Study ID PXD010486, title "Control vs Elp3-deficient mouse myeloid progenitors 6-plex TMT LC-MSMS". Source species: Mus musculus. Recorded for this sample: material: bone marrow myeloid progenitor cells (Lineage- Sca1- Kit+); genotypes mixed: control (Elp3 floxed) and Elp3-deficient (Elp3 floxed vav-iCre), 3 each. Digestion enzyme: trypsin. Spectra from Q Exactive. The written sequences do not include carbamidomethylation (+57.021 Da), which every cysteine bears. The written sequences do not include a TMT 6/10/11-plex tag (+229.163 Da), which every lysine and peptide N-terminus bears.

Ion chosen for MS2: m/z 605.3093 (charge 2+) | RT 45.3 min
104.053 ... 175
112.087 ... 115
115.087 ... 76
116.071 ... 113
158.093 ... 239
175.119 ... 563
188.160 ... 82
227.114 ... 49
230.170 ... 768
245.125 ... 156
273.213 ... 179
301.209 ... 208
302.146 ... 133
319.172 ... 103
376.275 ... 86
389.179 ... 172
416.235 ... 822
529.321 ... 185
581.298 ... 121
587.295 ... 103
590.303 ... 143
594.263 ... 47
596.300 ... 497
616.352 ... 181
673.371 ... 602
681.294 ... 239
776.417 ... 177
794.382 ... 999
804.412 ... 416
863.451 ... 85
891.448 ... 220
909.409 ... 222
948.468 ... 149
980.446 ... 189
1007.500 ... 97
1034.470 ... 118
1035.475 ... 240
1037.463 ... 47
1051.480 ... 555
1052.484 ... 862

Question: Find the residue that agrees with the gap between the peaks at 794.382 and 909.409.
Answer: That is a gap of 115.027, so it matches aspartate (D) (residue mass 115.027).

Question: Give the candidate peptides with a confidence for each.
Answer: ADLSGMSGSR
Assignment confidence: 99%

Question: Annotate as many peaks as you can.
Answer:
y8	794.382
b2	416.235
whole tag	230.170
b5	673.371
y1	175.119
p-H2O++	596.300
b6	804.412
y1-NH3	158.093
y7	681.294
y9	909.409
b7	891.448
b1	301.209
b3	529.321
b4	616.352
a1	273.213
a6	776.417
Imm-M	104.053
y4-NH3	389.179
y2-NH3	245.125
b8	948.468
y3-NH3	302.146
Imm-R-NH3	112.087
y3	319.172
a7	863.451
y6	594.263

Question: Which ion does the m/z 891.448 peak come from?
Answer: The annotation at m/z 891.448 is b7, which stands for the first 7 residues (ADLSGMS), charge 1+.

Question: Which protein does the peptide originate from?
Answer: Leukocyte elastase inhibitor A (Serpinb1a, Q9D154), residues 302 to 311 (not unique: other genes encoding it, 2).

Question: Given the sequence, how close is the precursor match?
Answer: Using the theoretical m/z of 605.3084, one obtains an error of +1.5 ppm.